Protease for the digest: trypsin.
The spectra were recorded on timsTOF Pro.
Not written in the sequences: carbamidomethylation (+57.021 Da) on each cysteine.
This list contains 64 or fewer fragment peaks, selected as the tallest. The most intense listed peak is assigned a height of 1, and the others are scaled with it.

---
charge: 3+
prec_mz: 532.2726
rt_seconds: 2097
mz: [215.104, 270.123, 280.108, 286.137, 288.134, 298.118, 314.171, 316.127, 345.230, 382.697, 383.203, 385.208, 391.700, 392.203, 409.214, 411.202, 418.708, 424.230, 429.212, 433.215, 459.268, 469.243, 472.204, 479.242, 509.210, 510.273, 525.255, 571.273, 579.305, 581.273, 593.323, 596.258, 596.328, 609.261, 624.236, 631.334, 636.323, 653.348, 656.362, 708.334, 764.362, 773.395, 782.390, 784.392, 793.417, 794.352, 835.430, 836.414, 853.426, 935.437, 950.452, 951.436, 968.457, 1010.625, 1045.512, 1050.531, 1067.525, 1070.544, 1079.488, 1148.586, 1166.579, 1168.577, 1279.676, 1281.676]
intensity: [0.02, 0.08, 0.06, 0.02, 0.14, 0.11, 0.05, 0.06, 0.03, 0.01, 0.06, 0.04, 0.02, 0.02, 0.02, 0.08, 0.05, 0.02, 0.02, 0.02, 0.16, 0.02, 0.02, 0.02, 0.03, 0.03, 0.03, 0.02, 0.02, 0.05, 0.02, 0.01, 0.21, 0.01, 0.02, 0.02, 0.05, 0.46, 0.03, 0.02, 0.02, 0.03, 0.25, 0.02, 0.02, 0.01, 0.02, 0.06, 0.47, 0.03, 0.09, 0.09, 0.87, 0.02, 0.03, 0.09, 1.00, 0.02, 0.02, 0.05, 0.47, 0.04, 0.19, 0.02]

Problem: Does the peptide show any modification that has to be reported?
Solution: None.

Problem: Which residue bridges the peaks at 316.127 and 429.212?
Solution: Delta = 113.085; match: leucine or isoleucine (L/I) (residue mass 113.084).

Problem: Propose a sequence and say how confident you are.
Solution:
- EWIVVDAEGHNLGR 99%

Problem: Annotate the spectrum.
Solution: 215.104 [int(VD)] | 288.134 [a2] | 298.118 [b2-18] | 314.171 [int(VVD)] | 316.127 [b2] | 345.230 [y3] | 382.697 [y7-18^2] | 385.208 [int(VVDA)] | 391.700 [y7^2] | 411.202 [b3-18] | 418.708 [y8-17^2] | 429.212 [b3] | 459.268 [y4] | 510.273 [b4-18] | 525.255 [y10-18^2] | 579.305 [y5-17] | 596.328 [y5] | 631.334 [y12-18^2] | 636.323 [y6-17] | 653.348 [y6] | 782.390 [y7] | 835.430 [y8-18] | 836.414 [y8-17] | 853.426 [y8] | 950.452 [y9-18] | 951.436 [y9-17] | 968.457 [y9] | 1067.525 [y10] | 1148.586 [y11-18] | 1166.579 [y11] | 1279.676 [y12]

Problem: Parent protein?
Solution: Large ribosomal subunit protein uL13 (rplM, A0A1M5GAA6), residues 19 to 32.